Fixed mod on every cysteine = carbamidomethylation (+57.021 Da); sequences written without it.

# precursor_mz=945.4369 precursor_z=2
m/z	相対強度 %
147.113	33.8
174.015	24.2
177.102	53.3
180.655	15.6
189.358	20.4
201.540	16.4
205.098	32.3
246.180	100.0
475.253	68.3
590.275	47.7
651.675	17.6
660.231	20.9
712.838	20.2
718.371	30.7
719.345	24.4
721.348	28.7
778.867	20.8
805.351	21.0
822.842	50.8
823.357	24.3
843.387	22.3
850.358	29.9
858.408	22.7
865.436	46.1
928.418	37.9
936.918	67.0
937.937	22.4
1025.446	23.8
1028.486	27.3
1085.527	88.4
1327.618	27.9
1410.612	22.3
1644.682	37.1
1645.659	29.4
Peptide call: GFEDNNKGYFKDNDVK
Match probability: 99%
Other possibilities: n/a
Calculated mass: 1888.8592 Da; Mass error: +0.0 ppm; Matched intensity: 71%; Bonds covered: 11 of 15; From protein: Oligopeptide ABC transporter (Binding lipoprotein) (BATR1942_03350, A0ABM5LUU7); Protein positions: 352-367
Fragment ions:
  147.113 y1
  177.102 a2
  205.098 b2
  246.180 y2
  475.253 y4
  590.275 y5
  660.231 b6-NH3
  712.838 y12-NH3^2
  718.371 y6
  721.348 y12^2
  778.867 y13^2
  805.351 b7
  822.842 b14^2
  843.387 y14^2
  865.436 y7
  936.918 precursor-NH3^2
  1025.446 b9
  1028.486 y8
  1085.527 y9
  1644.682 b14

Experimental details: Taxon: Bacillus atrophaeus ATCC 9372. Experimental condition: strain: ATCC 9372; material: spores; extract: SDS-PAGE single band, trypsin digest. The proteins had been digested by trypsin. Analysis was carried out on Q Exactive HF.